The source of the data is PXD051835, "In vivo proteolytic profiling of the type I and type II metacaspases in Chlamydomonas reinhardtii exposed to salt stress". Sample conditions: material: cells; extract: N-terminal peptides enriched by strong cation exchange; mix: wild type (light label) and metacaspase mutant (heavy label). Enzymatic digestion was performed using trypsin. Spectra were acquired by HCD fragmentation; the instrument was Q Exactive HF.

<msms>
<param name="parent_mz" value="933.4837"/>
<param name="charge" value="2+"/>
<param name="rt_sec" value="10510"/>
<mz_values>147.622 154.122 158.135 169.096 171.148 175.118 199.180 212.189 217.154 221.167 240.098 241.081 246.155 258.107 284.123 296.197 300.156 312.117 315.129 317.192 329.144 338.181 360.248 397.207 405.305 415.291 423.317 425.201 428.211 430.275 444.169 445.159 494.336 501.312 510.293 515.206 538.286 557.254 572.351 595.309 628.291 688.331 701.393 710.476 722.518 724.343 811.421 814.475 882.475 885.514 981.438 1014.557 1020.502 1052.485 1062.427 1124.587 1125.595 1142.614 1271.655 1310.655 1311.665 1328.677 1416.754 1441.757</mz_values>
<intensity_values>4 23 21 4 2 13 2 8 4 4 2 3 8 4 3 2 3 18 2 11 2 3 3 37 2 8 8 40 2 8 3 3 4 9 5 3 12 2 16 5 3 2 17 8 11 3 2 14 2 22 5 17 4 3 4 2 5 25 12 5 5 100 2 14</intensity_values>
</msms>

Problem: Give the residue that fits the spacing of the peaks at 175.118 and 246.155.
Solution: The gap equals 71.037 and corresponds to alanine (A), which has a residue mass of 71.037.

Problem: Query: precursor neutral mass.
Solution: Multiplying (m/z − 1.00728) by 2 gives a neutral mass of 1864.953 Da.

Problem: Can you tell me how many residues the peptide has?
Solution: It has 18 residues.

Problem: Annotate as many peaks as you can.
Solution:
m/z 175.12: y1
m/z 246.16: y2
m/z 317.19: y3
m/z 430.28: y4
m/z 501.31: y5
m/z 572.35: y6
m/z 701.39: y7
m/z 814.48: y8
m/z 885.51: y9
m/z 1014.56: y10
m/z 1142.61: y11
m/z 1271.66: y12
m/z 1328.68: y13
m/z 1441.76: y14
m/z 241.08: b2
m/z 312.12: b3
m/z 425.20: b4
m/z 538.29: b5
m/z 595.31: b6
m/z 724.34: b7
m/z 1052.49: b10
m/z 1125.60: y11-17
m/z 1310.66: y13-18
m/z 284.12: a3
m/z 397.21: a4
m/z 510.29: a5
m/z 240.10: int EQ-18
m/z 258.11: int EQ
m/z 300.16: int IGE
m/z 315.13: int GEQ
m/z 329.14: int QEA
m/z 428.21: int IGEQ
m/z 444.17: int GEQE
m/z 1311.67: y13-18 iso1

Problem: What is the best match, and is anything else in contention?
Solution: (-17.03)-QEALIGEQEALEAALAAR [0.99]

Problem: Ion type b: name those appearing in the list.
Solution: b2, b3, b4, b5, b6, b7 and b10.

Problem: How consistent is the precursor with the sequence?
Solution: The theoretical m/z is 933.4838, which gives an error of -0.1 ppm.

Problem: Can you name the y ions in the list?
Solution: y1, y2, y3, y4, y5, y6, y7, y8, y9, y10, y11, y12, y13 and y14.

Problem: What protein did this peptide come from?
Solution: GRIP domain-containing protein (CHLRE_02g076100v5, A0A2K3E064), residues 873 to 890.